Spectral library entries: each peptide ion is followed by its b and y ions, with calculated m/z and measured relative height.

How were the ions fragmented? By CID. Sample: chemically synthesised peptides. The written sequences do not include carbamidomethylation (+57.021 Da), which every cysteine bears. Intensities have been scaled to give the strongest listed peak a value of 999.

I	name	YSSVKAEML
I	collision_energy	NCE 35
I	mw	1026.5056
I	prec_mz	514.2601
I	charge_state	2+
#1 251.103,394 <b2>
#2 263.142,205 <y2>
#3 283.153,4 <b5^2>
#4 296.162,3 <y5^2>
#5 318.671,1 <b6^2>
#6 338.135,18 <b3>
#7 383.193,30 <b7^2>
#8 389.212,25 <y7^2>
#9 392.185,27 <y3>
#10 437.203,70 <b4>
#11 448.713,281 <b8^2>
#12 463.222,46 <y4>
#13 565.298,47 <b5>
#14 591.317,263 <y5>
#15 636.335,44 <b6>
#16 690.385,140 <y6>
#17 765.378,358 <b7>
#18 777.417,999 <y7>
#19 864.450,128 <y8>
#20 896.418,739 <b8>

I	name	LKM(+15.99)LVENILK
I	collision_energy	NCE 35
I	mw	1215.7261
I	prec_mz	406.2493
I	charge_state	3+
#1 121.597,1 <b2^2>
#2 147.113,103 <y1>
#3 187.144,8 <y3^2>
#4 195.114,6 <b3^2>
#5 242.186,44 <b2>
#6 244.166,31 <y4^2>
#7 251.657,23 <b4^2>
#8 260.197,128 <y2>
#9 301.191,339 <b5^2>
#10 308.687,47 <y5^2>
#11 358.221,66 <y6^2>
#12 365.712,122 <b6^2>
#13 373.281,80 <y3>
#14 389.222,50 <b3>
#15 414.763,2 <y7^2>
#16 422.733,31 <b7^2>
#17 479.276,61 <b8^2>
#18 487.324,333 <y4>
#19 488.281,255 <y8^2>
#20 502.306,154 <b4>
#21 535.818,53 <b9^2>
#22 552.328,276 <y9^2>
#23 601.374,107 <b5>
#24 616.366,999 <y5>
#25 715.435,49 <y6>
#26 730.417,17 <b6>
#27 828.519,6 <y7>
#28 844.460,13 <b7>
#29 957.544,16 <b8>
#30 975.554,1 <y8>

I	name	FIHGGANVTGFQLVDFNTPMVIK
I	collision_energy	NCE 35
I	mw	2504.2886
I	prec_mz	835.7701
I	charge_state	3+
#1 260.197,77 <y2>
#2 261.160,20 <b2>
#3 294.183,5 <y5^2>
#4 349.174,1 <b7^2>
#5 359.265,42 <y3>
#6 398.219,35 <b3>
#7 449.233,7 <b9^2>
#8 455.240,10 <b4>
#9 475.262,10 <y8^2>
#10 490.306,26 <y4>
#11 551.277,52 <b11^2>
#12 582.310,38 <y10^2>
#13 583.299,33 <b6>
#14 587.359,440 <y5>
#15 615.307,276 <b12^2>
#16 638.852,103 <y11^2>
#17 671.849,434 <b13^2>
#18 688.406,288 <y6>
#19 697.342,60 <b7>
#20 702.881,66 <y12^2>
#21 721.383,634 <b14^2>
#22 776.416,45 <y13^2>
#23 796.410,121 <b8>
#24 802.449,315 <y7>
#25 804.926,157 <y14^2>
#26 855.450,22 <y15^2>
#27 897.458,63 <b9>
#28 904.984,36 <y16^2>
#29 909.452,211 <b17^2>
#30 949.518,439 <y8>
#31 954.479,42 <b10>
#32 959.976,562 <b18^2>
#33 962.006,33 <y17^2>
#34 997.524,9 <y18^2>
#35 1008.502,46 <b19^2>
#36 1054.546,24 <y20^2>
#37 1064.544,757 <y9>
#38 1074.023,120 <b20^2>
#39 1101.548,70 <b11>
#40 1123.557,650 <b21^2>
#41 1163.613,326 <y10>
#42 1180.099,999 <b22^2>
#43 1229.606,55 <b12>
#44 1276.697,83 <y11>
#45 1342.690,40 <b13>
#46 1404.755,31 <y12>
#47 1441.759,9 <b14>
#48 1551.824,2 <y13>
#49 1556.786,2 <b15>
#50 1703.854,1 <b16>
#51 1709.893,1 <y15>

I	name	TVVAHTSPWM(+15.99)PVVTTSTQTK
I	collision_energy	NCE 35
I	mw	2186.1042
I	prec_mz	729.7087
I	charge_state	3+
#1 248.160,10 <y2>
#2 300.192,2 <b3>
#3 305.171,1 <b6^2>
#4 333.177,7 <y6^2>
#5 348.687,1 <b7^2>
#6 371.229,6 <b4>
#7 376.219,17 <y3>
#8 397.214,13 <b8^2>
#9 433.235,11 <y8^2>
#10 477.267,94 <y4>
#11 490.253,30 <b9^2>
#12 508.288,14 <b5>
#13 531.295,765 <y10^2>
#14 563.771,999 <b10^2>
#15 564.299,999 <y5>
#16 604.813,185 <y11^2>
#17 609.336,24 <b6>
#18 612.298,44 <b11^2>
#19 661.832,393 <b12^2>
#20 665.346,108 <y6>
#21 696.367,83 <b7>
#22 697.853,87 <y12^2>
#23 711.366,453 <b13^2>
#24 746.379,96 <y13^2>
#25 761.890,65 <b14^2>
#26 766.394,308 <y7>
#27 789.895,13 <y14^2>
#28 793.420,13 <b8>
#29 812.414,39 <b15^2>
#30 840.419,6 <y15^2>
#31 855.930,70 <b16^2>
#32 865.463,404 <y8>
#33 906.453,20 <b17^2>
#34 944.467,19 <y17^2>
#35 964.531,21 <y9>
#36 970.483,62 <b18^2>
#37 979.500,117 <b9>
#38 1043.536,43 <y19^2>
#39 1061.584,840 <y10>
#40 1126.535,327 <b10>
#41 1208.619,9 <y11>
#42 1223.588,2 <b11>
#43 1322.656,5 <b12>
#44 1491.751,1 <y13>

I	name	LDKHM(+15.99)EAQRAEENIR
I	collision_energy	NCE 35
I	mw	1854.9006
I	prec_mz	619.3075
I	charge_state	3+
#1 175.119,2 <y1>
#2 229.118,4 <b2>
#3 266.148,2 <y4^2>
#4 288.203,4 <y2>
#5 321.157,14 <b5^2>
#6 357.213,31 <b3>
#7 366.188,1 <y6^2>
#8 402.246,34 <y3>
#9 421.197,2 <b7^2>
#10 444.238,21 <y7^2>
#11 485.227,7 <b8^2>
#12 494.272,18 <b4>
#13 508.268,25 <y8^2>
#14 531.289,41 <y4>
#15 543.786,999 <y9^2>
#16 608.307,110 <y10^2>
#17 641.308,13 <b5>
#18 660.331,18 <y5>
#19 663.317,32 <b11^2>
#20 681.825,300 <y11^2>
#21 727.838,14 <b12^2>
#22 731.368,30 <y6>
#23 750.355,951 <y12^2>
#24 770.350,26 <b6>
#25 784.860,28 <b13^2>
#26 814.402,52 <y13^2>
#27 841.387,34 <b7>
#28 841.402,34 <b14^2>
#29 871.916,22 <y14^2>
#30 887.469,1 <y7>
#31 969.446,6 <b8>
#32 1086.565,1 <y9>
#33 1125.547,1 <b9>
#34 1215.608,1 <y10>
#35 1325.627,2 <b11>
#36 1454.669,1 <b12>

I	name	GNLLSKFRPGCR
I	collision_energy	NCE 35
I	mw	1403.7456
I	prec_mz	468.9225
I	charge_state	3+
#1 168.078,2 <y2^2>
#2 172.072,207 <b2>
#3 175.119,16 <y1>
#4 196.589,5 <y3^2>
#5 245.116,18 <y4^2>
#6 285.156,200 <b3>
#7 307.187,4 <b6^2>
#8 323.166,53 <y5^2>
#9 335.150,4 <y2>
#10 396.700,258 <y6^2>
#11 398.240,56 <b4>
#12 458.772,193 <b8^2>
#13 460.748,198 <y7^2>
#14 485.272,9 <b5>
#15 489.224,175 <y4>
#16 504.264,926 <y8^2>
#17 507.298,8 <b9^2>
#18 535.809,9 <b10^2>
#19 560.806,999 <y9^2>
#20 613.367,12 <b6>
#21 615.824,19 <b11^2>
#22 617.348,699 <y10^2>
#23 674.369,460 <y11^2>
#24 760.435,5 <b7>
#25 792.393,4 <y6>
#26 916.536,2 <b8>
#27 920.488,1 <y7>
#28 1007.520,2 <y8>
#29 1013.589,1 <b9>

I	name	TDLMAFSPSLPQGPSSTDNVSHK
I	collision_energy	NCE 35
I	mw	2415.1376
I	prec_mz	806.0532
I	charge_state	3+
#1 284.172,18 <y2>
#2 292.661,7 <y5^2>
#3 330.166,119 <b3>
#4 350.175,3 <y6^2>
#5 371.204,67 <y3>
#6 400.698,29 <y7^2>
#7 444.215,19 <y8^2>
#8 461.206,47 <b4>
#9 470.272,17 <y4>
#10 532.244,185 <b5>
#11 536.257,7 <y10^2>
#12 564.768,37 <y11^2>
#13 584.315,17 <y5>
#14 677.323,176 <y13^2>
#15 679.312,196 <b6>
#16 699.342,87 <y6>
#17 766.344,395 <b7>
#18 777.381,139 <y15^2>
#19 800.390,32 <y7>
#20 825.908,717 <y16^2>
#21 863.397,21 <b8>
#22 869.424,772 <y17^2>
#23 942.958,999 <y18^2>
#24 950.429,35 <b9>
#25 978.477,819 <y19^2>
#26 1063.513,38 <b10>
#27 1071.506,21 <y10>
#28 1100.539,148 <y21^2>
#29 1128.528,5 <y11>
#30 1135.523,99 <b22^2>
#31 1160.566,20 <b11>
#32 1256.587,5 <y12>
#33 1288.624,24 <b12>
#34 1345.646,6 <b13>
#35 1353.639,13 <y13>
#36 1442.698,32 <b14>

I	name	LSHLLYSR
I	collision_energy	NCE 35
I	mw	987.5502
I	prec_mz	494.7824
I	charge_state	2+
#1 175.119,10 <y1>
#2 201.123,11 <b2>
#3 226.137,1 <b4^2>
#4 262.151,30 <y2>
#5 326.195,2 <y5^2>
#6 338.182,149 <b3>
#7 364.211,9 <b6^2>
#8 394.724,999 <y6^2>
#9 407.727,3 <b7^2>
#10 425.214,196 <y3>
#11 438.240,251 <y7^2>
#12 451.266,160 <b4>
#13 538.298,432 <y4>
#14 564.350,108 <b5>
#15 651.382,341 <y5>
#16 727.414,32 <b6>
#17 788.441,56 <y6>
#18 814.446,13 <b7>
#19 875.473,19 <y7>

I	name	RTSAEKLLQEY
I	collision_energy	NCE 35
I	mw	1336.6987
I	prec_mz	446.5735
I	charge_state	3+
#1 173.098,1 <b3^2>
#2 182.081,124 <y1>
#3 208.616,1 <b4^2>
#4 258.156,5 <b2>
#5 273.138,6 <b5^2>
#6 311.124,45 <y2>
#7 337.185,29 <b6^2>
#8 345.188,5 <b3>
#9 393.727,32 <b7^2>
#10 397.226,8 <y6^2>
#11 416.225,15 <b4>
#12 439.182,59 <y3>
#13 450.269,23 <b8^2>
#14 461.748,2 <y7^2>
#15 497.266,2 <y8^2>
#16 514.298,220 <b9^2>
#17 545.268,46 <b5>
#18 552.266,10 <y4>
#19 578.820,999 <b10^2>
#20 591.306,1 <y10^2>
#21 665.350,20 <y5>
#22 673.363,9 <b6>
#23 786.447,2 <b7>
#24 793.445,4 <y6>
#25 899.531,1 <b8>
#26 922.488,1 <y7>
#27 993.525,1 <y8>
#28 1027.589,1 <b9>